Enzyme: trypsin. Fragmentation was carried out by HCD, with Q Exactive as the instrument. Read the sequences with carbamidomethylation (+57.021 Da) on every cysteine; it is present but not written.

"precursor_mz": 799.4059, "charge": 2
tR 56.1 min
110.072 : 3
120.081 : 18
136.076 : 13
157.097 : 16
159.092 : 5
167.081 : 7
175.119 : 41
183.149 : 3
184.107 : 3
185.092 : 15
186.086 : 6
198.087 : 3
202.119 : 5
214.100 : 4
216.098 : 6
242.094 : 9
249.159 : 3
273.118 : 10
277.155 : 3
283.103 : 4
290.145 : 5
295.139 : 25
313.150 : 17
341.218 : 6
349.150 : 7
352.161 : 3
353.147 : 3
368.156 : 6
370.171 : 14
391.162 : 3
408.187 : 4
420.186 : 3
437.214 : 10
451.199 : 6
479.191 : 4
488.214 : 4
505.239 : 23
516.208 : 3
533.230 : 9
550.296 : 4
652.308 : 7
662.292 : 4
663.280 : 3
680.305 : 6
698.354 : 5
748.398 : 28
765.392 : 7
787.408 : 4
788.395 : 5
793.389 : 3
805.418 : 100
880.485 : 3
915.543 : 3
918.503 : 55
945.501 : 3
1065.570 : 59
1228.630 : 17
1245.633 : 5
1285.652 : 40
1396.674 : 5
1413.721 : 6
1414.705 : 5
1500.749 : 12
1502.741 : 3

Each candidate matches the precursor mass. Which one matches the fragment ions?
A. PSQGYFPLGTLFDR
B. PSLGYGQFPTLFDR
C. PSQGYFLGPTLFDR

Pick C, PSQGYFLGPTLFDR. b and y ions matched: 15 for A, 8 for B and 18 for C.

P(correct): 0.99
Fragment assignments:
120.081 imm. F
136.076 imm. Y
157.097 a2
167.081 b2-H2O
175.119 y1
185.092 b2
186.086 internal QG
198.087 internal SQ-H2O
216.098 internal SQ
273.118 y2-NH3
290.145 y2
295.139 b3-H2O
313.150 b3
349.150 internal QGY
352.161 b4-H2O
353.147 b4-NH3
370.171 b4
420.186 y3-NH3
437.214 y3
505.239 a5
516.208 b5-NH3
533.230 b5
550.296 y4
652.308 a6
662.292 b6-H2O
663.280 b6-NH3
680.305 b6
698.354 y12-H2O++
748.398 y6
765.392 a7
787.408 y7-H2O
788.395 y7-NH3
793.389 b7
805.418 y7
918.503 y8
1065.570 y9
1228.630 y10
1285.652 y11
1413.721 y12
1500.749 y13